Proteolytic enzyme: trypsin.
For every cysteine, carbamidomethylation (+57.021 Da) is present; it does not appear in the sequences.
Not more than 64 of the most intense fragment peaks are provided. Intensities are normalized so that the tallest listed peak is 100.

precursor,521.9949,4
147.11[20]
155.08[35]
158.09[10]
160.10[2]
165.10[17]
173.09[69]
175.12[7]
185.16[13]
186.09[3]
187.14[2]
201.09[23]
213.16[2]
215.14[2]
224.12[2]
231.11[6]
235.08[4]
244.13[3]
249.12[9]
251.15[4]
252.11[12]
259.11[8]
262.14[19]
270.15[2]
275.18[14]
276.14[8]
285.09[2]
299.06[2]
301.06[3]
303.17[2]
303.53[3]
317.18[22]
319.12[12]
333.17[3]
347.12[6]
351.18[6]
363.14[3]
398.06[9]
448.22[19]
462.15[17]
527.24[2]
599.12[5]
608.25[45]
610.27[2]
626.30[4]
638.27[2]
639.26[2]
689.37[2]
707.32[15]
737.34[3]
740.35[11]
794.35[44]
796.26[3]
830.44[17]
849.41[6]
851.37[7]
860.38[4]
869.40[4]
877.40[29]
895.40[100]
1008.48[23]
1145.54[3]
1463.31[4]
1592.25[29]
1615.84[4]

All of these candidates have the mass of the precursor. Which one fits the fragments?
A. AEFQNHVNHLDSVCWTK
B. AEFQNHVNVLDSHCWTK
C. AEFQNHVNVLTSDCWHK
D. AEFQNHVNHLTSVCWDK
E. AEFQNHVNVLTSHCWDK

AEFQNHVNHLTSVCWDK, listed as D.

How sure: confident
Peak labels: y(1) at 147.11, a(2) at 173.09, int LT-CO at 187.14, b(2) at 201.09, int LT at 215.14, int NH-CO at 224.12, y(2)-H2O at 244.13, int HL at 251.15, int NH at 252.11, y(2) at 262.14, int FQ at 276.14, int CW-CO at 319.12, int CW at 347.12, int NHV at 351.18, y(3) at 448.22, int CWD at 462.15, int FQNH at 527.24, y(4) at 608.25, y(5) at 707.32, y(6) at 794.35, y(7) at 895.40, y(8) at 1008.48, y(9) at 1145.54